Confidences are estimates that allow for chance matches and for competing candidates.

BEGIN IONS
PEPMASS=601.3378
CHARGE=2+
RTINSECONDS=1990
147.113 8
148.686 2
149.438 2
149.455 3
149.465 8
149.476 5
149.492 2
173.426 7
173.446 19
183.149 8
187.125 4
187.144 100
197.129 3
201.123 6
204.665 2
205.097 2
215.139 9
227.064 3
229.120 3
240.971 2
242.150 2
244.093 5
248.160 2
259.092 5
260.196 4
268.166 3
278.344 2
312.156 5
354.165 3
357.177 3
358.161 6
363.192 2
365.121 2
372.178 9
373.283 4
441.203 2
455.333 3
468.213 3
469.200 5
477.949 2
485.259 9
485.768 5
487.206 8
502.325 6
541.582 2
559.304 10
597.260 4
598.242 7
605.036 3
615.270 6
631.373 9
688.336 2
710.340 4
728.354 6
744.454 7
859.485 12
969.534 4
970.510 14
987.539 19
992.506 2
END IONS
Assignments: 147.11 = y(1) +K, 260.20 = y(2) +I, 373.28 = y(3) +L, 502.33 = y(4) +E, 631.37 = y(5) +E, 744.45 = y(6) +I, 859.49 = y(7) +D, 987.54 = y(8) +Q, 215.14 = b(2) +TI, 969.53 = y(8)-H2O, 970.51 = y(8)-NH3, 197.13 = b(2)-H2O, 441.20 = b(4)-NH3, 187.14 = a(2), 201.12 = int DI-CO, 229.12 = int DI, 242.15 = int IQ, 244.09 = int QD, 259.09 = int EE, 354.17 = int IEE-H2O, 357.18 = int IQD, 358.16 = int DIE, 372.18 = int IEE, 485.26 = int IEEL, 487.21 = int DIEE
Plausible peptides:
1. TIQDIEELIK (prob. 99%)
Mods: none | Theoretical neutral mass: 1200.6602 Da | Share of listed intensity explained: 64% | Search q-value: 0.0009 | Protein match: Transcriptional regulator, TetR family (CD630_25050, Q182J2) | Neutral mass: 1200.661 Da | Residues whose order the peaks leave open: T1-I2

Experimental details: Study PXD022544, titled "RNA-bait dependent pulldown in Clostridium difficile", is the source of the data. Organism of origin: Clostridioides difficile 630. Sample conditions: strain: 630; material: cell lysate; extract: RNA-bait pull-down eluate (streptavidin beads). The digestion used trypsin. Instrument: Orbitrap Fusion (fragmentation by HCD).